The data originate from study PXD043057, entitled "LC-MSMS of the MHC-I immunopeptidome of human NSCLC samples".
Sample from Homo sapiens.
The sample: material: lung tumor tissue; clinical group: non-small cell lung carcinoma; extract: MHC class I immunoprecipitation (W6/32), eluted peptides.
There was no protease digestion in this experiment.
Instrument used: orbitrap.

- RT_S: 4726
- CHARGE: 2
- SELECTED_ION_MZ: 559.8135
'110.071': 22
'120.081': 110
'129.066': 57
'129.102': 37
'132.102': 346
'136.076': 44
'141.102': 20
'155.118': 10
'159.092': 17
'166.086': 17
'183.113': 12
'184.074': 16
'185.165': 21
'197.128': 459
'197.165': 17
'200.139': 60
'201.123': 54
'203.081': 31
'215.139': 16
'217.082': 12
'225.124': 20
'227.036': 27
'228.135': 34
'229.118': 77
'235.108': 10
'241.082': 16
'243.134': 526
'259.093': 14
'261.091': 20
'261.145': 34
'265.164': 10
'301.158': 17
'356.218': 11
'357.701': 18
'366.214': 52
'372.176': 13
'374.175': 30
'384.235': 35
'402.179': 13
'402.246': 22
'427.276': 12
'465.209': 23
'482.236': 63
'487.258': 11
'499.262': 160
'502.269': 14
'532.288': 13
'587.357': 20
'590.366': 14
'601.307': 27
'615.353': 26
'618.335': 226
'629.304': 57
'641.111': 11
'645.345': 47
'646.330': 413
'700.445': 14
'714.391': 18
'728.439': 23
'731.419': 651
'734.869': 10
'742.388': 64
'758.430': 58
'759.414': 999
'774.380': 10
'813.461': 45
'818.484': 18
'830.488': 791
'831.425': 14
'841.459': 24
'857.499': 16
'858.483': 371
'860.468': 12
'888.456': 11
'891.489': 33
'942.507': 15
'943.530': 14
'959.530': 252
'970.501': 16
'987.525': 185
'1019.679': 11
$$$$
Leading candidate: NIRDFLVEI, 99%
PTMs: none | Molecular formula: C51H83N13O15 | Calculated mass: 1117.6132 Da | Error: -0.6 ppm | Share of listed intensity explained: 78% | Backbone bonds with an ion: 7 of 8 | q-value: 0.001 | Source protein: Spatacsin (SPG11, Q96JI7) | Residues: 767-775 | Species: Homo sapiens | Residues whose order the peaks leave open: N1-I2
Assignments: 120.081 immonium F, 132.102 y1, 200.139 a2, 201.123 int(VE-CO), 228.135 b2, 229.118 int(VE), 243.134 y2-H2O, 261.145 y2, 384.235 b3, 482.236 b4-NH3, 499.262 b4, 532.288 int(IRDF), 618.335 a5, 629.304 b5-NH3, 646.330 b5, 731.419 a6, 742.388 b6-NH3, 759.414 b6, 830.488 a7, 841.459 b7-NH3, 858.483 b7, 891.489 y7, 959.530 a8, 970.501 b8-NH3, 987.525 b8